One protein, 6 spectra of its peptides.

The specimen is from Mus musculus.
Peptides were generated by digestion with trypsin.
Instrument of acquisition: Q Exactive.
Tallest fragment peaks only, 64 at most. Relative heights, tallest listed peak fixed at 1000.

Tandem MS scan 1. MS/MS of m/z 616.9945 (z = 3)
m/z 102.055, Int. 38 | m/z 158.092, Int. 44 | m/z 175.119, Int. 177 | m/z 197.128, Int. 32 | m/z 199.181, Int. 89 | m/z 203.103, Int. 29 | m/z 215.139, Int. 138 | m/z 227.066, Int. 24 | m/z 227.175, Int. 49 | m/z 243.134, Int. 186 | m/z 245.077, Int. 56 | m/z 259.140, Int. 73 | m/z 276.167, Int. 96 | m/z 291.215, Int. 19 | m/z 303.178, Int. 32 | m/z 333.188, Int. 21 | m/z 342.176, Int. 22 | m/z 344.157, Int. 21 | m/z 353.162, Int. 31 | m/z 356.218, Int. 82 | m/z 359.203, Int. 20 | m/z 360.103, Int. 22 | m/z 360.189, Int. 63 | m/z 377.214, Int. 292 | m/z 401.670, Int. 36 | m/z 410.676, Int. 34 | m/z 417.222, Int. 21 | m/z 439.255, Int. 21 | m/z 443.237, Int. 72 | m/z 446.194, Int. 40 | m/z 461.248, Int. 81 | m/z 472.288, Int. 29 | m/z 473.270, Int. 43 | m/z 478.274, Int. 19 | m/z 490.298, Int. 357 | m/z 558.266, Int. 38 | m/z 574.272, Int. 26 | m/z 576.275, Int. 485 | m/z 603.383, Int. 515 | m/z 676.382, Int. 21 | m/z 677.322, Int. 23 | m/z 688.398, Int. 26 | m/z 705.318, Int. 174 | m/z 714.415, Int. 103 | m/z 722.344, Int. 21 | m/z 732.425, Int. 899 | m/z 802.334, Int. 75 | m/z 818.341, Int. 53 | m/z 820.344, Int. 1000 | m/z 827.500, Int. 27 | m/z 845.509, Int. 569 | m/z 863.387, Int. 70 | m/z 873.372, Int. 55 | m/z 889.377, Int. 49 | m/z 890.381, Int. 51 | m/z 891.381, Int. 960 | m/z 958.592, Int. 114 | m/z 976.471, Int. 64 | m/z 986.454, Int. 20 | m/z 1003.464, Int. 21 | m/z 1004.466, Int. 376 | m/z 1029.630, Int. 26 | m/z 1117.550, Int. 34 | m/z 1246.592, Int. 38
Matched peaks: 102.055 -> imm. E; 158.092 -> y1-NH3; 175.119 -> y1; 197.128 -> internal-LT-H2O; 199.181 -> internal-LI-CO; 203.103 -> internal-TT; 215.139 -> internal-LT; 227.066 -> internal-DE-H2O; 227.175 -> internal-LI; 243.134 -> internal-IE; 245.077 -> internal-DE; 259.140 -> y2-NH3; 276.167 -> y2; 303.178 -> b2; 356.218 -> internal-LIE; 359.203 -> y3-H2O; 360.103 -> internal-DED; 360.189 -> y3-NH3; 377.214 -> y3; 443.237 -> b4-H2O; 461.248 -> b4; 472.288 -> y4-H2O; 473.270 -> y4-NH3; 490.298 -> y4; 558.266 -> b5-H2O; 576.275 -> b5; 603.383 -> y5; 677.322 -> a6; 705.318 -> b6; 714.415 -> y6-H2O; 732.425 -> y6; 802.334 -> b7-H2O; 820.344 -> b7; 827.500 -> y7-H2O; 845.509 -> y7; 863.387 -> a8; 873.372 -> b8-H2O; 891.381 -> b8; 958.592 -> y8; 976.471 -> a9; 986.454 -> b9-H2O; 1004.466 -> b9; 1029.630 -> y9; 1117.550 -> b10; 1246.592 -> b11
Suggested sequence: [iTRAQ4plex]-GTGTDEDALIEILTTR
ID confidence: confident, 99%

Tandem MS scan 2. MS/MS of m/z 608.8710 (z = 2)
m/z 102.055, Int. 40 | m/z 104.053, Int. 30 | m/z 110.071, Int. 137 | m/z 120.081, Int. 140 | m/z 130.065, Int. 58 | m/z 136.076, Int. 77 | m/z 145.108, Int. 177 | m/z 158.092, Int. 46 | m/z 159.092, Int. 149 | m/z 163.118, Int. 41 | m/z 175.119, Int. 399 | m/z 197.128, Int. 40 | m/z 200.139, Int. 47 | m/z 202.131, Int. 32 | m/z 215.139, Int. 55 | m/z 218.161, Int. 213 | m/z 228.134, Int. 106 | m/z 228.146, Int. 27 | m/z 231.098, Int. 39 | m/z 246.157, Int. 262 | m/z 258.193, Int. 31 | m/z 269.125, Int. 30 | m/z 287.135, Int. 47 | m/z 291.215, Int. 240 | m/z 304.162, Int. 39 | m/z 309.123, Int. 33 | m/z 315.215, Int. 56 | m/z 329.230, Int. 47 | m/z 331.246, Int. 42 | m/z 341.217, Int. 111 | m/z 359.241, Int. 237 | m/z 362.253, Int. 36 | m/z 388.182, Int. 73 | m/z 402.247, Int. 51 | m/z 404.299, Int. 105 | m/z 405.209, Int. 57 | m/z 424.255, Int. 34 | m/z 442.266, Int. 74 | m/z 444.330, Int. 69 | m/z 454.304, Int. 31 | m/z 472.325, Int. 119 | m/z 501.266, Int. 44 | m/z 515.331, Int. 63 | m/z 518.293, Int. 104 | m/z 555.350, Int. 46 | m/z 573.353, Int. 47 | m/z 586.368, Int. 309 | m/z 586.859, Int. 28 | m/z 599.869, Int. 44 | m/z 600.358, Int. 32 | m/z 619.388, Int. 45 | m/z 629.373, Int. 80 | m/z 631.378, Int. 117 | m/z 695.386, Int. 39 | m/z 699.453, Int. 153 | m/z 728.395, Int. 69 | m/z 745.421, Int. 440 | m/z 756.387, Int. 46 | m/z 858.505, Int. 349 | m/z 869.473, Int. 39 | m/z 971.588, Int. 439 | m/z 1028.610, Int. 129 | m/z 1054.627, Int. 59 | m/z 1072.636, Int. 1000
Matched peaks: 102.055 -> imm. E; 145.108 -> intact tag; 158.092 -> y1-NH3; 175.119 -> y1; 197.128 -> internal-LT-H2O; 200.139 -> internal-IN-CO; 215.139 -> internal-LT; 218.161 -> a1; 228.134 -> internal-IN; 231.098 -> internal-TE; 246.157 -> b1; 287.135 -> y2-NH3; 304.162 -> y2; 331.246 -> a2; 341.217 -> internal-LIN; 359.241 -> b2; 388.182 -> y3-NH3; 405.209 -> y3; 442.266 -> internal-NILT; 444.330 -> a3; 454.304 -> internal-LINI; 472.325 -> b3; 501.266 -> y4-NH3; 518.293 -> y4; 586.368 -> b4; 599.869 -> p-H2O++; 600.358 -> p-NH3++; 631.378 -> y5; 699.453 -> b5; 728.395 -> y6-NH3; 745.421 -> y6; 858.505 -> y7; 971.588 -> y8
Suggested sequence: [iTRAQ4plex]-TLINILTER
ID confidence: confident, 99%

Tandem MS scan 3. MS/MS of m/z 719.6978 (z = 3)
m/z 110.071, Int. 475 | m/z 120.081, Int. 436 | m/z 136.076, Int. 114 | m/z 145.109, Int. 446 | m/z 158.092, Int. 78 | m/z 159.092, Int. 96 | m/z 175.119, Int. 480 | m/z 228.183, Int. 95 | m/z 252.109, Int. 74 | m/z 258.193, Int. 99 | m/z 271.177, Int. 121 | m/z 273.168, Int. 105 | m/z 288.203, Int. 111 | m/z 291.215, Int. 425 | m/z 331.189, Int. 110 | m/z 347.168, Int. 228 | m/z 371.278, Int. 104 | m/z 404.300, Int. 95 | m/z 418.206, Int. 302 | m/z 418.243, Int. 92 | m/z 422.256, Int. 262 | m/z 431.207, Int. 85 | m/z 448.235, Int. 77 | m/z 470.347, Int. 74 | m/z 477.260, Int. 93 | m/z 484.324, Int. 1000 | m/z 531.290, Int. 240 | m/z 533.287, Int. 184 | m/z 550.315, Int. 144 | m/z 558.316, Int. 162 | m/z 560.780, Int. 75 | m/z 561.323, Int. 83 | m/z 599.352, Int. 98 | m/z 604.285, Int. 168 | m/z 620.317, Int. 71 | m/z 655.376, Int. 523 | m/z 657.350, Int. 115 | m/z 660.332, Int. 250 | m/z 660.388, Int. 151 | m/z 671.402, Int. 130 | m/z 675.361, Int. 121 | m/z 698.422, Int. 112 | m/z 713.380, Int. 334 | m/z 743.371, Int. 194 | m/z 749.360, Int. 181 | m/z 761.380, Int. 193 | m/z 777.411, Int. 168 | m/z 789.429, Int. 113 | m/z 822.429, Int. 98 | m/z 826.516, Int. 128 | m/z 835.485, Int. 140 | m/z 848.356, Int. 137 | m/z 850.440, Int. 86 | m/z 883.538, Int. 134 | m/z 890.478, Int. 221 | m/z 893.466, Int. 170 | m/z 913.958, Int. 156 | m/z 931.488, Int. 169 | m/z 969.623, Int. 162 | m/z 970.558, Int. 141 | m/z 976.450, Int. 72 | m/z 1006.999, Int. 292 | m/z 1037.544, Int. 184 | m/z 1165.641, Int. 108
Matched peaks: 120.081 -> imm. F; 145.109 -> intact tag; 158.092 -> y1-NH3; 159.092 -> imm. W; 175.119 -> y1; 271.177 -> y2-NH3; 288.203 -> y2; 331.189 -> b1; 431.207 -> y3-NH3; 448.235 -> y3; 560.780 -> b7++; 561.323 -> y4; 604.285 -> b4; 655.376 -> y9++; 660.388 -> y5; 749.360 -> b10++; 777.411 -> y11++; 789.429 -> y6; 848.356 -> b6; 890.478 -> y7; 913.958 -> y14++; 1037.544 -> y8
Suggested sequence: [iTRAQ4plex]-WGTDEDK[iTRAQ4plex]FTEVLC[Carbamidomethyl]LR
ID confidence: confident, 99%

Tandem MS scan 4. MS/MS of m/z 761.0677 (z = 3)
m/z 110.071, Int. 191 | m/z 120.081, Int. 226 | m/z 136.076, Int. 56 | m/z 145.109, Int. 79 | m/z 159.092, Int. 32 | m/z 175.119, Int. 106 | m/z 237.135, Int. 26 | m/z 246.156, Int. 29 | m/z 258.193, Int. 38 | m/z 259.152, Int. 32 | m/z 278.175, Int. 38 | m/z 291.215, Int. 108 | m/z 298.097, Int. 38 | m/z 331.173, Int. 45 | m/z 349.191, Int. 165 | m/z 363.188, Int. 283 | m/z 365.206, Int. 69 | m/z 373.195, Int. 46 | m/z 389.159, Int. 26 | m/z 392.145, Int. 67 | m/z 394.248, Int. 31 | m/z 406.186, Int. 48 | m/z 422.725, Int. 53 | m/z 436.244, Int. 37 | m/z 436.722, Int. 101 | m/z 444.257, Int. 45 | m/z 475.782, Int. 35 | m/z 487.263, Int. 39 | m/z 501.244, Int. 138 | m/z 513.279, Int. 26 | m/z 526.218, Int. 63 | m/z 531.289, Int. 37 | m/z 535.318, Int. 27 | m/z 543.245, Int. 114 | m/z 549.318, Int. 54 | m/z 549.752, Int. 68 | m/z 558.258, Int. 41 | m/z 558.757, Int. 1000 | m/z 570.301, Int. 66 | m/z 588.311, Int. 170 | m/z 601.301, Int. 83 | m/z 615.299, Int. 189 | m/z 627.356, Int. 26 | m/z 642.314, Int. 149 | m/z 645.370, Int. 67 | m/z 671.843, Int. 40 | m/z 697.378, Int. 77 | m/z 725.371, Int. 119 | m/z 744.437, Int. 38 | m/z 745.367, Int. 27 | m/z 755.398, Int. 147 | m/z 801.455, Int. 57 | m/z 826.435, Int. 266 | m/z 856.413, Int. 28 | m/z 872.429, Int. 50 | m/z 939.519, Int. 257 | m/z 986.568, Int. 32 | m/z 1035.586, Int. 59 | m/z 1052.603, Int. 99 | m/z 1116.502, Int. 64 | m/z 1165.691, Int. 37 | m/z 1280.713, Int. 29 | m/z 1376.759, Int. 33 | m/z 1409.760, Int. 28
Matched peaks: 110.071 -> imm. H; 120.081 -> imm. F; 145.109 -> intact tag; 175.119 -> y1; 237.135 -> internal-VH; 246.156 -> y2; 298.097 -> internal-HC[Carbamidomethyl]; 331.173 -> b2; 363.188 -> b6++; 389.159 -> y3-NH3; 392.145 -> internal-FED; 406.186 -> y3; 436.722 -> b7++; 444.257 -> b3; 501.244 -> b8++; 513.279 -> b4-H2O; 526.218 -> y4-NH3; 531.289 -> b4; 543.245 -> y4; 549.752 -> b9-H2O++; 558.757 -> b9++; 570.301 -> b5-H2O; 588.311 -> b5; 615.299 -> b10++; 642.314 -> y5; 671.843 -> b11++; 697.378 -> a6; 725.371 -> b6; 755.398 -> y6; 826.435 -> y7; 939.519 -> y8; 1035.586 -> y9-NH3; 1052.603 -> y9; 1116.502 -> b9; 1165.691 -> y10; 1280.713 -> y11; 1409.760 -> y12
Suggested sequence: [iTRAQ4plex]-GELSGHFEDLLLAIVHC[Carbamidomethyl]AR
ID confidence: confident, 99%

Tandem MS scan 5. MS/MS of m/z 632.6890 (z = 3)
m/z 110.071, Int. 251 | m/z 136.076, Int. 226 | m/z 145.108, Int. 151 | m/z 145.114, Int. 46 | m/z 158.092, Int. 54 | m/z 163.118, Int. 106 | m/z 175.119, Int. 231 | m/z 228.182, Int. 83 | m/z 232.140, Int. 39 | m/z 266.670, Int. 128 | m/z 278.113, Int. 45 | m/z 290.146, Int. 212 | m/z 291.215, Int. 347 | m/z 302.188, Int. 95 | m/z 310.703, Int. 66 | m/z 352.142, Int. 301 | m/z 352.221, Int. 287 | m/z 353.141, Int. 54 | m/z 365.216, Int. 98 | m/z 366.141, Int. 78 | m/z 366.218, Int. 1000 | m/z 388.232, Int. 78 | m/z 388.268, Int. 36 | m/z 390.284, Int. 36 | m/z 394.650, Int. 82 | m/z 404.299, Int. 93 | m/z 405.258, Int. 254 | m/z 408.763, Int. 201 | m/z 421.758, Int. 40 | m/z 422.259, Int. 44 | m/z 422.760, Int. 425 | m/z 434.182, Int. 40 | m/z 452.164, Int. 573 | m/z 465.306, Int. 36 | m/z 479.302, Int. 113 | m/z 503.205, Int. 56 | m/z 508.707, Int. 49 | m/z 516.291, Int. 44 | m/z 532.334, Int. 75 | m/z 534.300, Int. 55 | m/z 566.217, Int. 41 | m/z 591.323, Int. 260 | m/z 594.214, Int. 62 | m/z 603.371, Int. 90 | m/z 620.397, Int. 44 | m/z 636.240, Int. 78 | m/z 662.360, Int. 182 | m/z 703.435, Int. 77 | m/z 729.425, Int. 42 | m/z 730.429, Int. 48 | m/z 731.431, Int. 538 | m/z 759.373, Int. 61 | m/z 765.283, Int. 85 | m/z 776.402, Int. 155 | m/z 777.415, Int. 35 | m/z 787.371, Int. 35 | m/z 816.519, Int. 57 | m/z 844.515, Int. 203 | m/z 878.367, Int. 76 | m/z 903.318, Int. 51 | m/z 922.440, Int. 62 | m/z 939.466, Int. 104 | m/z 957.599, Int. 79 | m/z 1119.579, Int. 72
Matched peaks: 136.076 -> imm. Y; 145.108 -> intact tag; 266.670 -> b2++; 278.113 -> internal-YN; 291.215 -> y1; 302.188 -> b3++; 366.218 -> b4++; 388.232 -> y2-NH3; 405.258 -> y2; 422.760 -> b5++; 479.302 -> b6++; 516.291 -> y3-H2O; 532.334 -> b2; 534.300 -> y3; 591.323 -> y4; 603.371 -> b3; 662.360 -> y5; 703.435 -> a4; 731.431 -> b4; 759.373 -> y6-NH3; 776.402 -> y6; 816.519 -> a5; 844.515 -> b5; 922.440 -> y7-NH3; 939.466 -> y7; 957.599 -> b6
Suggested sequence: [iTRAQ4plex]-K[iTRAQ4plex]DAQILYNAGENK[iTRAQ4plex]
ID confidence: confident, 99%

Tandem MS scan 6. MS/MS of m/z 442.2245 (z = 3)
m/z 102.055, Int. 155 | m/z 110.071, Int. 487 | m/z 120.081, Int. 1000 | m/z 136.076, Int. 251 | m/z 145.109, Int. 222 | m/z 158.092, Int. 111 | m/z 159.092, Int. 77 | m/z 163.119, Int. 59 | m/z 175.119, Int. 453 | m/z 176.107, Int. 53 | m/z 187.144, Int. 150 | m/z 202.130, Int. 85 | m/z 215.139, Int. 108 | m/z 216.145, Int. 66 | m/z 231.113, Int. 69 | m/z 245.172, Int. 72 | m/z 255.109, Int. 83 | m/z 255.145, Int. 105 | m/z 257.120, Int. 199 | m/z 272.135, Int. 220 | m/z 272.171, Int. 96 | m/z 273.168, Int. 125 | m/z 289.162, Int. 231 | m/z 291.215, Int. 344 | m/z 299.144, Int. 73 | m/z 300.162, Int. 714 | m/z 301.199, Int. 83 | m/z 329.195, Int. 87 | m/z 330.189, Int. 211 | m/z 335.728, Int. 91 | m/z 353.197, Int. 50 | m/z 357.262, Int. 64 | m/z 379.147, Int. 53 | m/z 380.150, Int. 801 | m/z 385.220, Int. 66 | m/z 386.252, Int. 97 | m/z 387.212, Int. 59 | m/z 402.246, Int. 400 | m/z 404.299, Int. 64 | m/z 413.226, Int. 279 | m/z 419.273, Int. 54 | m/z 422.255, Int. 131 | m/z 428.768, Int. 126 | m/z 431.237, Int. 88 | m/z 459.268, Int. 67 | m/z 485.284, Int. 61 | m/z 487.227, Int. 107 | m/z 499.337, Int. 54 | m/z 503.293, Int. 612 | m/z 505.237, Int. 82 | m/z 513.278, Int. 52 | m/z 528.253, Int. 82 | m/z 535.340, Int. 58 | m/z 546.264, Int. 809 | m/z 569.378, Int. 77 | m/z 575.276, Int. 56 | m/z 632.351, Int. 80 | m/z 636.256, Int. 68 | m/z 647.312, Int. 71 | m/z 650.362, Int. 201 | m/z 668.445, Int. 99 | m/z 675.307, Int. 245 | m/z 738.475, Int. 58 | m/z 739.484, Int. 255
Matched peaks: 102.055 -> imm. E; 120.081 -> imm. F; 145.109 -> intact tag; 158.092 -> y1-NH3; 175.119 -> y1; 187.144 -> internal-TL-CO; 202.130 -> b1; 215.139 -> internal-TL; 245.172 -> a2; 272.135 -> y2-NH3; 273.168 -> b2; 289.162 -> y2; 330.189 -> b3; 385.220 -> y3-NH3; 402.246 -> y3; 413.226 -> b4-H2O; 431.237 -> b4; 485.284 -> y4-H2O; 503.293 -> y4; 528.253 -> b5-H2O; 546.264 -> b5; 632.351 -> y5-H2O; 647.312 -> a6; 650.362 -> y5; 675.307 -> b6
Suggested sequence: [iTRAQ4plex]-GAGTDEFTLNR
ID confidence: confident, 99%

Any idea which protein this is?
Annexin A3 (Anxa3, O35639).

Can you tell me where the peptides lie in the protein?
TLINILTER (40-48), GTGTDEDALIEILTTR (105-120), KDAQILYNAGENK (177-189), WGTDEDKFTEVLCLR (190-204), GELSGHFEDLLLAIVHCAR (230-248), GAGTDEFTLNR (264-274).

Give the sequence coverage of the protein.
The peptides include 83 of the 323 residues of the protein (26%).